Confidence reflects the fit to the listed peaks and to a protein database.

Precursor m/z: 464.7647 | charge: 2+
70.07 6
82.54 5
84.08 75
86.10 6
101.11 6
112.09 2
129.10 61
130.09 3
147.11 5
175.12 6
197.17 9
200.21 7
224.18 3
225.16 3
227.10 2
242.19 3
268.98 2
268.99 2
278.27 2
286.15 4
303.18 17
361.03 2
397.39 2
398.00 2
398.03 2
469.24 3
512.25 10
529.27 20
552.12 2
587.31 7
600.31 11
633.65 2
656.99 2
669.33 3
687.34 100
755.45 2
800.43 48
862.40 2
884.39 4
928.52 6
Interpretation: KLSAPEQR
Confidence in the match: very strong
Calculated monoisotopic mass: 927.5138 Da | Mass error: +1.1 ppm | Cleavages seen: 6 of 7 | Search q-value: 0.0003 | Order taken from the database: P5-E6
Assigned peaks: 70.07 = imm(P), 84.08 = imm(K-NH3), 86.10 = imm(L/I), 101.11 = a1, 112.09 = imm(R-NH3), 175.12 = y1, 224.18 = b2-H2O, 225.16 = b2-NH3, 227.10 = int(PE), 242.19 = b2, 286.15 = y2-NH3, 303.18 = y2, 512.25 = y4-NH3, 529.27 = y4, 600.31 = y5, 669.33 = y6-H2O, 687.34 = y6, 800.43 = y7, 928.52 = precursor

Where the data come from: Sample details: organism: Treponema phagedenis; material: cell pellet. Proteins were cut into peptides with trypsin. MS/MS acquired on Q Exactive.